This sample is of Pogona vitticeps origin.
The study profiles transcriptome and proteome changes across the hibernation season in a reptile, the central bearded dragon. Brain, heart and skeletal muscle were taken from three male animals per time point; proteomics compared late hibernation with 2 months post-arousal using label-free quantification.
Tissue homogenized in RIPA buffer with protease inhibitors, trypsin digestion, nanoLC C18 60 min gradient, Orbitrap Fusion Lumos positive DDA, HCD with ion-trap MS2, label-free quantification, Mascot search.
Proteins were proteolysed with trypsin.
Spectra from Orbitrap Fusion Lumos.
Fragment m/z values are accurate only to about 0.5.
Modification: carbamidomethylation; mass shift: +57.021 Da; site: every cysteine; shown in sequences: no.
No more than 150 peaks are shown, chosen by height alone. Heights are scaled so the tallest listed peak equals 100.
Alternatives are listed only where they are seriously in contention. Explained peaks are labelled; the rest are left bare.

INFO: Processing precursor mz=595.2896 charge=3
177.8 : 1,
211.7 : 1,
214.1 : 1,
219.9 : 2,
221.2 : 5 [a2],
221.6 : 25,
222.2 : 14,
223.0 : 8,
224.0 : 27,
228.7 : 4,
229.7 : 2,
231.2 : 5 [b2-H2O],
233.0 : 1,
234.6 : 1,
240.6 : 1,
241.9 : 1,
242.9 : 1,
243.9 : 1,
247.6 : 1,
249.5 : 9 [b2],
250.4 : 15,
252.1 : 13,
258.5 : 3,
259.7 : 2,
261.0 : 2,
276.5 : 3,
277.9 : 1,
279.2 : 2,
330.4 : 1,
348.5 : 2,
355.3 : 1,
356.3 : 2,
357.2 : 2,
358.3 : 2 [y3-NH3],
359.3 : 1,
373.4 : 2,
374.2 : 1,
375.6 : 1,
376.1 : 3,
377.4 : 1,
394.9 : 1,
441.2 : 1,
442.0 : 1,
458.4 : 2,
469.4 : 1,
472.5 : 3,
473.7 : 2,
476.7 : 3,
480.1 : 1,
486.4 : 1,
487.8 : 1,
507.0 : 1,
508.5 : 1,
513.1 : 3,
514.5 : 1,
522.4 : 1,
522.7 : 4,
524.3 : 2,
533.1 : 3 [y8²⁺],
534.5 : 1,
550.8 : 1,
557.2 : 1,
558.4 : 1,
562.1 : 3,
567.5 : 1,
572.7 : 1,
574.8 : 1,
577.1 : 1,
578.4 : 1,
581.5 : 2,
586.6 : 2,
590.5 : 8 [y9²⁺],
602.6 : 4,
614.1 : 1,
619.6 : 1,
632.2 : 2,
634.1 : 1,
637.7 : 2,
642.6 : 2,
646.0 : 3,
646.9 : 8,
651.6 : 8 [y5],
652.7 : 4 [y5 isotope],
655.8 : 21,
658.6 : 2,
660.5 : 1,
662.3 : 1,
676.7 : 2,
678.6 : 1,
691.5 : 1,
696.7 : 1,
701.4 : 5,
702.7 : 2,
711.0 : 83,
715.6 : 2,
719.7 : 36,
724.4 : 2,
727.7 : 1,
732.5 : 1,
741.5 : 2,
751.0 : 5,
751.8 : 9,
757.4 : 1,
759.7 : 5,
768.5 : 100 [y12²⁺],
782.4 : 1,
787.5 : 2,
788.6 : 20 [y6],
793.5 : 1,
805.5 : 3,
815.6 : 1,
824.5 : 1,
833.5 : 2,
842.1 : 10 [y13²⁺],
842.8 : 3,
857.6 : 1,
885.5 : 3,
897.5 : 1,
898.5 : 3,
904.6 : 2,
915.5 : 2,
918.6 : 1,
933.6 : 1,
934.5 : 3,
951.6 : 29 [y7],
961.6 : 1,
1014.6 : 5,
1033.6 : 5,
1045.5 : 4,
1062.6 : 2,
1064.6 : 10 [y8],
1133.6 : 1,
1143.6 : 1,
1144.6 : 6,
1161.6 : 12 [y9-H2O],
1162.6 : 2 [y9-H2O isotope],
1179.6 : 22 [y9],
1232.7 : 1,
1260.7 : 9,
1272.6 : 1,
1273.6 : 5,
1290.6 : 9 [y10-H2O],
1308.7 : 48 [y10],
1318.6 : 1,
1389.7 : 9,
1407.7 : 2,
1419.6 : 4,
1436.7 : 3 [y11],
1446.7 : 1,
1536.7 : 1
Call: TFVQEDIYHEFVEK (99%)
PTMs: none | Formula: C83H118N18O26 | Theoretical neutral mass: 1782.8465 Da | Explained intensity: 39% | Cleavages seen: 9 of 13 | Protein: Aldehyde dehydrogenase, mitochondrial (ALDH2, A0ABM5F359) | Species: Pogona vitticeps | Order not fixed by the main ion series: E10-K14